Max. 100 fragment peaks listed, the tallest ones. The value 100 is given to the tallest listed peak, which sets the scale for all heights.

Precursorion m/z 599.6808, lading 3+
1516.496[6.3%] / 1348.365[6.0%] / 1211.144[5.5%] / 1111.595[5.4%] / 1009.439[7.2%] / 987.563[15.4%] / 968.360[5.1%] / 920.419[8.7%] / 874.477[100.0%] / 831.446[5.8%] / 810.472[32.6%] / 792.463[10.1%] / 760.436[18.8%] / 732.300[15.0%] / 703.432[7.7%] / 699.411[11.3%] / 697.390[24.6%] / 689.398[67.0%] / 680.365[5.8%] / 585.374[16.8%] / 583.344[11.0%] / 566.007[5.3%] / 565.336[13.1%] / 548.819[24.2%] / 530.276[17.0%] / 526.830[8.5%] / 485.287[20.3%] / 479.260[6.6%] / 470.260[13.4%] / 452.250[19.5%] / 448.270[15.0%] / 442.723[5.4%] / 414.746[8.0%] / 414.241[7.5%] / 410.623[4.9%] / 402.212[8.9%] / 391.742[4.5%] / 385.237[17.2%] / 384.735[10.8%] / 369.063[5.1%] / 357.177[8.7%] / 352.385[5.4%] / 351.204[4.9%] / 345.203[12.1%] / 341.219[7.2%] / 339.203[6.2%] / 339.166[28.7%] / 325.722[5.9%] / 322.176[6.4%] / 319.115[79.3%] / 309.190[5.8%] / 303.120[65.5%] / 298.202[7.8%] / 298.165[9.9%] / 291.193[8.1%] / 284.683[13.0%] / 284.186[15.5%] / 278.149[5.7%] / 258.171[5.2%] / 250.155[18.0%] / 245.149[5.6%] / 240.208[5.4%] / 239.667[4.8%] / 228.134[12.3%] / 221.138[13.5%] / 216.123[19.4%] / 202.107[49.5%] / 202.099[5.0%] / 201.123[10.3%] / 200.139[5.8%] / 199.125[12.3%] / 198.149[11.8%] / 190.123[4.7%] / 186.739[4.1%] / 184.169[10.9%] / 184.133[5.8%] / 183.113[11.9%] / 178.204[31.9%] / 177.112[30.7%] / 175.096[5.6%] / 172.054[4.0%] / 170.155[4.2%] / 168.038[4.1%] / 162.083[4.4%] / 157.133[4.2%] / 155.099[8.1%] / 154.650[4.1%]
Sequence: EVQLINIINAPLQGFK (prob. 0.99)
Precursor mass error: +0.5 ppm
Backbone bonds with an ion: 10 of 15
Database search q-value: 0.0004
Protein: Uncharacterized protein (LOC112291799, A0A2K1JIX3)
Species: Physcomitrium patens
Residues whose order the peaks leave open: E1-Q3, P11-L12, G14-K16
Assigned peaks: a2 201.123, b3-H2O 339.166, internal PLQ 339.203, internal VQL 341.219, y6²⁺ 345.203, y3 351.204, b3 357.177, b4-H2O 452.250, b4 470.260, y4 479.260, b5-H2O 565.336, b5 583.344, b6-NH3 680.365, y6 689.398, b6 697.390, y7 760.436, b7-H2O 792.463, b7 810.472, y8 874.477, y9 987.563

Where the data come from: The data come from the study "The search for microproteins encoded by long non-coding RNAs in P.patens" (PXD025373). Taxonomy: Physcomitrium patens. Conditions of this sample: material: gametophore; extract: endogenous peptides. Keep in mind that nobody digested this sample with a protease before measuring it. How were the spectra acquired? On Q Exactive HF, using HCD.